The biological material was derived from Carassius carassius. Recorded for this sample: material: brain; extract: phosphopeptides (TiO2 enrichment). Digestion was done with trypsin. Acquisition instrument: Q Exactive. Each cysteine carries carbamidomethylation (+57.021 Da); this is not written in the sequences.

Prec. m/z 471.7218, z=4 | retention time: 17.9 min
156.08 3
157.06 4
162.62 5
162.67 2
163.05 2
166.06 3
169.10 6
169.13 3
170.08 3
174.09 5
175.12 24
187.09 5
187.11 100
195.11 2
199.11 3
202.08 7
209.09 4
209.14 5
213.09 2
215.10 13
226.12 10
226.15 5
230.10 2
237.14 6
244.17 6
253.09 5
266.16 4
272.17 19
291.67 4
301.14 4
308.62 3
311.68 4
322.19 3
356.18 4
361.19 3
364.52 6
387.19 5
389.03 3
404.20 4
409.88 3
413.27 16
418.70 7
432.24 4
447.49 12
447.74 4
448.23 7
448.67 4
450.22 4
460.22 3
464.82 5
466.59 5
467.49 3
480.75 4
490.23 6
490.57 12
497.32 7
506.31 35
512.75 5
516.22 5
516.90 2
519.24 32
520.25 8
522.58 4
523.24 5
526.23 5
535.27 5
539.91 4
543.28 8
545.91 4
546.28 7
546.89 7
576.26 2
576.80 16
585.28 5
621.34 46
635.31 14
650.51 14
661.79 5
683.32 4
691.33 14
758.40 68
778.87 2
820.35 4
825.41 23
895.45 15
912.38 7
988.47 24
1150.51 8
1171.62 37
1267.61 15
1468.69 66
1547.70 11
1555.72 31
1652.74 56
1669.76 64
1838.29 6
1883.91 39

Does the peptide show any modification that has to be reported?
No, nothing to report.

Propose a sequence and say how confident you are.
DVNSSNDKEHHDALFR
Confidence: 99%

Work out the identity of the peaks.
175.12 (y1) | 322.19 (y2) | 506.31 (y4) | 621.34 (y5) | 758.40 (y6) | 895.45 (y7) | 448.23 (y7^2) | 512.75 (y8^2) | 576.80 (y9^2) | 1267.61 (y10) | 691.33 (y11^2) | 1468.69 (y12) | 490.23 (y12^3) | 1555.72 (y13) | 519.24 (y13^3) | 1669.76 (y14) | 215.10 (b2) | 1652.74 (y14-17) | 187.11 (a2) | 174.09 (int(NS-28)) | 202.08 (int(NS)) | 253.09 (int(HD)) | 490.57 (y12^3+i)

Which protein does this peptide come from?
Eukaryotic translation initiation factor 4 gamma 2 (eif4g2b, A0A6P6RCG3, Carassius auratus), residues 49 to 64.

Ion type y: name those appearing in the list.
y1, y2, y4, y5, y6, y7, y8, y9, y10, y11, y12, y13 and y14.